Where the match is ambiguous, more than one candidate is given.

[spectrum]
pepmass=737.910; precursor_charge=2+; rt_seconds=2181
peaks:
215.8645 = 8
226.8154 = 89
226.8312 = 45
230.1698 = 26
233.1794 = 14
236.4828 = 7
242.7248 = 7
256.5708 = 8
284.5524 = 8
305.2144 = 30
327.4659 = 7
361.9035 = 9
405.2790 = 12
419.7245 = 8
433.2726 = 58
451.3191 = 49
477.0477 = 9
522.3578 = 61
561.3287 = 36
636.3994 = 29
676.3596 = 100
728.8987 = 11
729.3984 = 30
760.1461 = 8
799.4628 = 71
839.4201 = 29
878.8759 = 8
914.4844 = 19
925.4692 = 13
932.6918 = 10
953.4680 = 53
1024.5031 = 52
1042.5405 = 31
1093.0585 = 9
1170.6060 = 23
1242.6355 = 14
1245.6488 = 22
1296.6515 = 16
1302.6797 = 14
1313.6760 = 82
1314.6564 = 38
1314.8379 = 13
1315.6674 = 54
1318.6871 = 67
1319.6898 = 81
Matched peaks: {"y1 +K[TMTpro]": 451.3191, "y2 +A": 522.3578, "y3 +N": 636.3994, "y4 +Y": 799.4628, "y5 +D": 914.4844, "y6 +Q": 1042.5405, "b1 +[TMTpro]-Q": 433.2726, "b2 +Q": 561.3287, "b3 +D": 676.3596, "b4 +Y": 839.4201, "b5 +N": 953.4680, "b6 +A": 1024.5031, "a1": 405.2790, "a5": 925.4692, "precursor-H2O++": 728.8987, "precursor-NH3++": 729.3984, "whole tag": 305.2144}
Best match: [TMTpro]-QQDYNAK[TMTpro] [near certain, 99%]
PTMs: a TMTpro tag on the N-terminus and a TMTpro tag on K7
Theoretical neutral mass: 1473.8073 Da
Intensity explained: 49%
Cleavages seen: 6 of 6
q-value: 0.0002
Precursor neutral mass: 1473.805 Da
Order not fixed by the main ion series: none

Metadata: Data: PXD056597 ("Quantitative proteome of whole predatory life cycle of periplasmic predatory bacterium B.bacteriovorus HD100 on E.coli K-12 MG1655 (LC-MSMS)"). Species: Bdellovibrio bacteriovorus HD100. The sample: strain: HD100 and K-12 MG1655; material: cell pellet; genotype: wild type; medium: Ca/HEPES buffer. Digestion: trypsin. The instrument in this experiment was Orbitrap Fusion Lumos.